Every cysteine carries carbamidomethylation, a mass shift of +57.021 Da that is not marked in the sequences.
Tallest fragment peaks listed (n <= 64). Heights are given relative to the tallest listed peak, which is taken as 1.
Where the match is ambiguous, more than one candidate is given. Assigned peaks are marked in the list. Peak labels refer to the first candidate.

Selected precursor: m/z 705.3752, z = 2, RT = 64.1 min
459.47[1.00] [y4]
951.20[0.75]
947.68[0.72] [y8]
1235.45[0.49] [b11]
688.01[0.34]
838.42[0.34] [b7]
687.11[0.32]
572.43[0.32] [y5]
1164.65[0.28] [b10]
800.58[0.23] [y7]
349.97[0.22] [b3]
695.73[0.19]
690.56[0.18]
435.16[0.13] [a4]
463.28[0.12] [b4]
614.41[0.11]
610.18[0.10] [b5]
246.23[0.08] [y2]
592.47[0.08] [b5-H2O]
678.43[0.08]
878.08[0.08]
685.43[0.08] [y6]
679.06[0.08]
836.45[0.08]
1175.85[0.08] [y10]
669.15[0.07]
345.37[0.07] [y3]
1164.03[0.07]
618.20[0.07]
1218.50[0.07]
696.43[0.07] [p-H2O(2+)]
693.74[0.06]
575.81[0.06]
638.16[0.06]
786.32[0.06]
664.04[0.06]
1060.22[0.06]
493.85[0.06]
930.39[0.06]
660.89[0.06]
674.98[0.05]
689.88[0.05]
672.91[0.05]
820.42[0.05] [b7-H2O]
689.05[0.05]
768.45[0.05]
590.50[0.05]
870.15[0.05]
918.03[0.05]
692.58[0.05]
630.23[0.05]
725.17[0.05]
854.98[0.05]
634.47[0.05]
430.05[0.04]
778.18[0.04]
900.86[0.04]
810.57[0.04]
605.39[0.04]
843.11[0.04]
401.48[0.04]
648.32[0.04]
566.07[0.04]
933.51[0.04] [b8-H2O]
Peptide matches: {"AYDIFDLINVAR": "99%"}
Monoisotopic mass: 1408.7351 Da
Intensity explained: 53%
Backbone bonds with an ion: 10 of 11
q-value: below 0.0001
Measured neutral mass: 1408.736 Da
Residues whose order the peaks leave open: A1-Y2

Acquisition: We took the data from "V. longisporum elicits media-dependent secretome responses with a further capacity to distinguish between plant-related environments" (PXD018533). Organism of origin: Verticillium longisporum. Experimental condition: strain: Vl43; material: culture supernatant (exoproteome); medium: simulated xylem medium; time: 4 days in test medium after 4 days pre-culture. Digestion was done with trypsin. Note that the data were acquired on LTQ Orbitrap Velos with CID fragmentation. The fragment scans are low resolution (about ±0.5 m/z).